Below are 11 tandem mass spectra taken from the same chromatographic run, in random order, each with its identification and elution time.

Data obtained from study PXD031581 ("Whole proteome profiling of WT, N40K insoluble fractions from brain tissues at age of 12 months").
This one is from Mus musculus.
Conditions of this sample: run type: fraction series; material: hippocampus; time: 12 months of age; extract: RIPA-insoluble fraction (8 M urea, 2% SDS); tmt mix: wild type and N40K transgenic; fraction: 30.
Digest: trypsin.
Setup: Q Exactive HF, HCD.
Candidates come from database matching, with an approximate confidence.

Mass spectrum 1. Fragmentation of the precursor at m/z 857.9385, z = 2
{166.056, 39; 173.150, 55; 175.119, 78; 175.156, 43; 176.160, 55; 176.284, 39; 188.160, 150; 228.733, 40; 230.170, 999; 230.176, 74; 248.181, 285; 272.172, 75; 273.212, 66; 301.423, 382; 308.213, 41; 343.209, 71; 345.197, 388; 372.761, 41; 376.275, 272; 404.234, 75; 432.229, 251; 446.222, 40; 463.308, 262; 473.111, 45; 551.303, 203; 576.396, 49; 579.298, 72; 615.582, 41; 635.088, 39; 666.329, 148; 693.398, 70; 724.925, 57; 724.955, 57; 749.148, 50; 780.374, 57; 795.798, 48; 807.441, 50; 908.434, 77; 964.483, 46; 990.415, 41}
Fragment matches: 376.275 is y1 +K(+229.16) | 463.308 is y2 +S | 693.398 is y4 +TE | 807.441 is y5 +N | 345.197 is b1 +(+229.16)-D | 432.229 is b2 +S | 579.298 is b3 +F | 666.329 is b4 +S | 780.374 is b5 +N | 908.434 is b6 +Q | 404.234 is a2 | 551.303 is a3 | 230.170 is cleaved tag
Candidate: (+229.16)-DSFSNQNTESK(+229.16) [0.99]
Eluted at 25.5 min

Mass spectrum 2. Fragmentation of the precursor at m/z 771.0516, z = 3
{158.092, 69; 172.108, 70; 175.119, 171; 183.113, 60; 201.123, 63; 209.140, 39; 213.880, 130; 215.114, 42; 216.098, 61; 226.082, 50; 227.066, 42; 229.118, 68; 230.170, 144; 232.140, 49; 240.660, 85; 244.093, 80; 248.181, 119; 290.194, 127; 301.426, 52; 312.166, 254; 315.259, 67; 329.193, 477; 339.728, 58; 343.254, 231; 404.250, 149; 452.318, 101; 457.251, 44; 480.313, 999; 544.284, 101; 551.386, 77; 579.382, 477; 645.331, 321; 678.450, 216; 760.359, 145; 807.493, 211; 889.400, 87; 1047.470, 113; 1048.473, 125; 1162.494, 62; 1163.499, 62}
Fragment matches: 175.119 is y1 +R | 232.140 is y2 +G | 329.193 is y3 +P | 457.251 is y4 +Q | 544.284 is y5 +S | 645.331 is y6 +T | 760.359 is y7 +D | 889.400 is y8 +E | 1047.470 is y10 +GT | 1162.494 is y11 +D | 343.254 is b1 +(+229.16)-L | 480.313 is b2 +H | 240.660 is b2^2 | 579.382 is b3 +V | 290.194 is b3^2 | 678.450 is b4 +V | 339.728 is b4^2 | 807.493 is b5 +E | 404.250 is b5^2 | 158.092 is y1-17 | 215.114 is y2-17 | 312.166 is y3-17 | 315.259 is a1 | 452.318 is a2 | 551.386 is a3 | 201.123 is int VE-28 | 216.098 is int SQ | 226.082 is int NE-18 | 229.118 is int VE | 244.093 is int NE | 230.170 is cleaved tag | 1048.473 is y10+i | 1163.499 is y11+i
Candidate: (+229.16)-LHVVEVNEDGTEDTSQPGR [0.99]
Eluted at 37.2 min

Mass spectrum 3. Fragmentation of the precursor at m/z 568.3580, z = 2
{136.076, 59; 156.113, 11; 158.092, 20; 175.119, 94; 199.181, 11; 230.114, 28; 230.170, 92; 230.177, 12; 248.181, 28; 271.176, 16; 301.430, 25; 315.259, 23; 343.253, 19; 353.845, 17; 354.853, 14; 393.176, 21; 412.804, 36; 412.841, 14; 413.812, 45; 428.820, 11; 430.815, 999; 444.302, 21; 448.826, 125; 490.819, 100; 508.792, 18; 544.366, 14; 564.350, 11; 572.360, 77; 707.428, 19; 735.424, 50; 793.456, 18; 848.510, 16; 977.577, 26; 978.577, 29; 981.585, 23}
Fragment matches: 175.119 is y1 +R | 564.350 is y4 +YLI | 793.456 is y6 +TQ | 343.253 is b1 +(+229.16)-I | 444.302 is b2 +T | 572.360 is b3 +Q | 735.424 is b4 +Y | 848.510 is b5 +L | 158.092 is y1-17 | 271.176 is y2-17 | 315.259 is a1 | 544.366 is a3 | 707.428 is a4 | 393.176 is int TQY | 136.076 is Y immonium | 230.170 is cleaved tag
Candidate: (+229.16)-ITQYLIR [0.99]
Eluted at 66.3 min

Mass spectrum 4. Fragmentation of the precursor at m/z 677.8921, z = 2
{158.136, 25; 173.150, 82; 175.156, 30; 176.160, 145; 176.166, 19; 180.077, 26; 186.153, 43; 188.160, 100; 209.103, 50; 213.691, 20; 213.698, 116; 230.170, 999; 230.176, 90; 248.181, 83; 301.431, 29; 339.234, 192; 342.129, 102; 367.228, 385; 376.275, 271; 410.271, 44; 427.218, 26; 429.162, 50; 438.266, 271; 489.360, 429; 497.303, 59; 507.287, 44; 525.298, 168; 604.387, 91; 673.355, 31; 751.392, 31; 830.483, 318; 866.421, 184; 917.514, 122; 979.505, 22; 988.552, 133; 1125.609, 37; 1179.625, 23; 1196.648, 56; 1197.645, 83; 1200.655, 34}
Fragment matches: 376.275 is y1 +K(+229.16) | 489.360 is y2 +I | 604.387 is y3 +D | 830.483 is y5 +PE | 917.514 is y6 +S | 988.552 is y7 +A | 367.228 is b1 +(+229.16)-H | 438.266 is b2 +A | 525.298 is b3 +S | 751.392 is b5 +PE | 866.421 is b6 +D | 979.505 is b7 +I | 507.287 is b3-18 | 339.234 is a1 | 410.271 is a2 | 497.303 is a3 | 342.129 is int PED | 429.162 is int SPED | 230.170 is cleaved tag
Candidate: (+229.16)-HASPEDIK(+229.16) [0.99]
Eluted at 22.9 min

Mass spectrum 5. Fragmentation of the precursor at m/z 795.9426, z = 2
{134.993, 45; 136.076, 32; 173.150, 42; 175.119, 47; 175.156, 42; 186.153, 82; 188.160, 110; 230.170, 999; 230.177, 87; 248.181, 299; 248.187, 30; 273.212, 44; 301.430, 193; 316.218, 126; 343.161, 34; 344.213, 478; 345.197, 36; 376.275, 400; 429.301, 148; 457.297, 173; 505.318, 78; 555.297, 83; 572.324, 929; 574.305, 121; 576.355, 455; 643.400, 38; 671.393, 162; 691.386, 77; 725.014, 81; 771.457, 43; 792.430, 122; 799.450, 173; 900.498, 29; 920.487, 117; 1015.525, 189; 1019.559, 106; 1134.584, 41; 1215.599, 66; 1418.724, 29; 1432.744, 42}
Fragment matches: 376.275 is y1 +K(+229.16) | 505.318 is y2 +E | 576.355 is y3 +A | 691.386 is y4 +D | 792.430 is y5 +T | 920.487 is y6 +Q | 1019.559 is y7 +V | 1134.584 is y8 +D | 344.213 is b1 +(+229.16)-N | 457.297 is b2 +L | 572.324 is b3 +D | 671.393 is b4 +V | 799.450 is b5 +Q | 900.498 is b6 +T | 1015.525 is b7 +D | 1215.599 is b9 +AE | 555.297 is b3-17 | 316.218 is a1 | 429.301 is a2 | 643.400 is a4 | 771.457 is a5 | 343.161 is int DVQ | 230.170 is cleaved tag
Candidate: (+229.16)-NLDVQTDAEK(+229.16) [0.99]
Eluted at 36.9 min

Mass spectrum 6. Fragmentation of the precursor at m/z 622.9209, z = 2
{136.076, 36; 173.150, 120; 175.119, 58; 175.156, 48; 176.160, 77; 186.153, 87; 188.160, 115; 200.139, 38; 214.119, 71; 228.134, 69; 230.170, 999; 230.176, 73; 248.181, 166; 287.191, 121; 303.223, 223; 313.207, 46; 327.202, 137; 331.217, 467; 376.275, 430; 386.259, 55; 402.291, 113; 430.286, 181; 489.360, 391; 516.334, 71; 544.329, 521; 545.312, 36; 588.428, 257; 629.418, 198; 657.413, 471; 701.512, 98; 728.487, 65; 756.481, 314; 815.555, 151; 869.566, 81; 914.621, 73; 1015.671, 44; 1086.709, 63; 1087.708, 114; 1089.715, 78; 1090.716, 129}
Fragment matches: 376.275 is y1 +K(+229.16) | 489.360 is y2 +L | 588.428 is y3 +V | 701.512 is y4 +L | 815.555 is y5 +N | 914.621 is y6 +V | 331.217 is b1 +(+229.16)-T | 430.286 is b2 +V | 544.329 is b3 +N | 657.413 is b4 +L | 756.481 is b5 +V | 869.566 is b6 +L | 303.223 is a1 | 402.291 is a2 | 516.334 is a3 | 629.418 is a4 | 728.487 is a5 | 200.139 is int NL-28 | 214.119 is int VN | 228.134 is int NL | 327.202 is int VNL | 230.170 is cleaved tag
Candidate: (+229.16)-TVNLVLK(+229.16) [0.99]
Eluted at 67.3 min

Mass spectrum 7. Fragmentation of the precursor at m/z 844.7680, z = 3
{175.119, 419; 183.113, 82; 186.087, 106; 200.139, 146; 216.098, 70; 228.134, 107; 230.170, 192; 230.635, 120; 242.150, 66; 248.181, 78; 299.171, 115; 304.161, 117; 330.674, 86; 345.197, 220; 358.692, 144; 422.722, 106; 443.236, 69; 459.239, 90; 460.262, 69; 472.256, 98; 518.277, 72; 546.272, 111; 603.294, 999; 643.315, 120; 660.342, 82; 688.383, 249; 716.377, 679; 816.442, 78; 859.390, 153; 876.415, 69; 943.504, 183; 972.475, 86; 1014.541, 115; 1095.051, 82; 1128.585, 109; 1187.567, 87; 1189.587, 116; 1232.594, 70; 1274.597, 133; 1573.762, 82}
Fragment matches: 175.119 is y1 +R | 304.161 is y2 +E | 460.262 is y3 +R | 230.635 is y3^2 | 660.342 is y5 +AE | 330.674 is y5^2 | 876.415 is y7 +SE | 345.197 is b1 +(+229.16)-D | 459.239 is b2 +N | 546.272 is b3 +S | 603.294 is b4 +G | 716.377 is b5 +I | 943.504 is b7 +QV | 1014.541 is b8 +A | 1128.585 is b9 +N | 443.236 is y3-17 | 643.315 is y5-17 | 859.390 is y7-17 | 972.475 is y8-17 | 1187.567 is y10-17 | 1274.597 is y11-17 | 518.277 is a3 | 688.383 is a5 | 186.087 is int AN | 200.139 is int QV-28 | 216.098 is int SQ | 228.134 is int QV | 242.150 is int IQ | 299.171 is int GIQ | 230.170 is cleaved tag
Candidate: (+229.16)-DNSGIQVANLSSQLSEAERER [0.99]
Eluted at 68.9 min

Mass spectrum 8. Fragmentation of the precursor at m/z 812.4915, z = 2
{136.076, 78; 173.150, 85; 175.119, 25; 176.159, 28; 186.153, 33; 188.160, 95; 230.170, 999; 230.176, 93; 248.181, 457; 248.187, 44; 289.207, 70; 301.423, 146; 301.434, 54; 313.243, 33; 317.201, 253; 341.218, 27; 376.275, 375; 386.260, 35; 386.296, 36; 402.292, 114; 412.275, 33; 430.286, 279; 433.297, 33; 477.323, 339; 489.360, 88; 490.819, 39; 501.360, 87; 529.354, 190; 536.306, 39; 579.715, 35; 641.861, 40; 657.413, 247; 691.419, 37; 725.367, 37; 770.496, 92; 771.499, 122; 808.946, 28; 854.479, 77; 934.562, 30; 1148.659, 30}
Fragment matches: 376.275 is y1 +K(+229.16) | 477.323 is y2 +T | 691.419 is y4 +VD | 854.479 is y5 +Y | 317.201 is b1 +(+229.16)-S | 430.286 is b2 +L | 529.354 is b3 +V | 657.413 is b4 +Q | 770.496 is b5 +L | 412.275 is b2-18 | 289.207 is a1 | 402.292 is a2 | 501.360 is a3 | 341.218 is int LVQ | 136.076 is Y immonium | 230.170 is cleaved tag
Candidate: (+229.16)-SLVQLYVDTK(+229.16) [0.99]
Eluted at 85.6 min

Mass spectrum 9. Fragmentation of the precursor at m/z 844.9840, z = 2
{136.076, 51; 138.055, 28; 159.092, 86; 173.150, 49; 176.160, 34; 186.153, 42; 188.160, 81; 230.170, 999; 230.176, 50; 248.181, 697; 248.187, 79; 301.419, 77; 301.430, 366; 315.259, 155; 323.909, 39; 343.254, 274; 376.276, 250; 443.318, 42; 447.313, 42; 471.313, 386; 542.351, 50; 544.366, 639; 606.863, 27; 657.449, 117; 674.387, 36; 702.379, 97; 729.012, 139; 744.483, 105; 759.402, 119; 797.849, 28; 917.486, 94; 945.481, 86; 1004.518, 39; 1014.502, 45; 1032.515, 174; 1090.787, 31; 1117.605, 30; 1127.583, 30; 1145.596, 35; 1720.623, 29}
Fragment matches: 376.276 is y1 +K(+229.16) | 447.313 is y2 +A | 544.366 is y3 +P | 657.449 is y4 +L | 744.483 is y5 +S | 343.254 is b1 +(+229.16)-L | 471.313 is b2 +Q | 542.351 is b3 +A | 702.379 is b4 +C(+57.02) | 759.402 is b5 +G | 945.481 is b6 +W | 1032.515 is b7 +S | 1145.596 is b8 +L | 1014.502 is b7-18 | 1127.583 is b8-18 | 315.259 is a1 | 443.318 is a2 | 674.387 is a4 | 917.486 is a6 | 1004.518 is a7 | 1117.605 is a8 | 159.092 is W immonium | 230.170 is cleaved tag
Candidate: (+229.16)-LQAC(+57.02)GWSLPAK(+229.16) [0.99]
Eluted at 81.0 min

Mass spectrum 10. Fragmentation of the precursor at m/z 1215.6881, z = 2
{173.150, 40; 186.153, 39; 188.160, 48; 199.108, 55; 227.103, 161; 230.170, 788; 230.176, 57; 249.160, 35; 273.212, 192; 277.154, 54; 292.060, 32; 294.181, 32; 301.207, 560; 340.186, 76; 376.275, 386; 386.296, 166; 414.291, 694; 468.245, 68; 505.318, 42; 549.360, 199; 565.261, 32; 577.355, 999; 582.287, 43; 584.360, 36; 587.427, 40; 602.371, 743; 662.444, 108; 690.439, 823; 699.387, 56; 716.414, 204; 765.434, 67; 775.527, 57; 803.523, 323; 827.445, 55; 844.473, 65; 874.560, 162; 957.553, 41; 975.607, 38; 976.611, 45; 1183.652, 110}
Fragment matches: 376.275 is y1 +K(+229.16) | 505.318 is y2 +E | 602.371 is y3 +P | 716.414 is y4 +N | 844.473 is y5 +Q | 957.553 is y6 +L | 1183.652 is y8 +PE | 301.207 is b1 +(+229.16)-A | 414.291 is b2 +L | 577.355 is b3 +Y | 690.439 is b4 +L | 803.523 is b5 +I | 874.560 is b6 +A | 975.607 is b7 +T | 584.360 is y3-18 | 699.387 is y4-17 | 827.445 is y5-17 | 273.212 is a1 | 386.296 is a2 | 549.360 is a3 | 662.444 is a4 | 775.527 is a5 | 199.108 is int TP | 227.103 is int PE | 249.160 is int LY-28 | 277.154 is int LY | 340.186 is int PEL | 468.245 is int PELQ | 582.287 is int PELQN | 230.170 is cleaved tag | 976.611 is b7+i
Candidate: (+229.16)-ALYLIATNGTPELQNPEK(+229.16) [0.99]
Eluted at 90.4 min

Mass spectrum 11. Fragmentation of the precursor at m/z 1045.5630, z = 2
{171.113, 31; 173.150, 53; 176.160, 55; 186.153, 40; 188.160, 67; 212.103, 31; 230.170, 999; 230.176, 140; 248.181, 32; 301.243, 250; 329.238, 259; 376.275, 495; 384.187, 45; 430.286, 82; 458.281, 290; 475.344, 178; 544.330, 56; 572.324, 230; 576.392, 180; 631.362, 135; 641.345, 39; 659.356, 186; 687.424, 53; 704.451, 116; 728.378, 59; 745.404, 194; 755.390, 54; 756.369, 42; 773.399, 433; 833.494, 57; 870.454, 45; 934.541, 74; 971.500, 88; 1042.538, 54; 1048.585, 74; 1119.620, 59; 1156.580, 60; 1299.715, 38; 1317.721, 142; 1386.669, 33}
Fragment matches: 376.275 is y1 +K(+229.16) | 475.344 is y2 +V | 576.392 is y3 +T | 704.451 is y4 +Q | 833.494 is y5 +E | 934.541 is y6 +T | 1048.585 is y7 +N | 1119.620 is y8 +A | 1317.721 is y10 +PT | 329.238 is b1 +(+229.16)-V | 458.281 is b2 +E | 572.324 is b3 +N | 659.356 is b4 +S | 773.399 is b5 +N | 870.454 is b6 +P | 971.500 is b7 +T | 1042.538 is b8 +A | 1156.580 is b9 +N | 1386.669 is b11 +TE | 687.424 is y4-17 | 1299.715 is y10-18 | 641.345 is b4-18 | 755.390 is b5-18 | 756.369 is b5-17 | 301.243 is a1 | 430.286 is a2 | 544.330 is a3 | 631.362 is a4 | 745.404 is a5 | 212.103 is int NP | 384.187 is int NPTA | 230.170 is cleaved tag
Candidate: (+229.16)-VENSNPTANTEQTVK(+229.16) [0.99]
Eluted at 30.6 min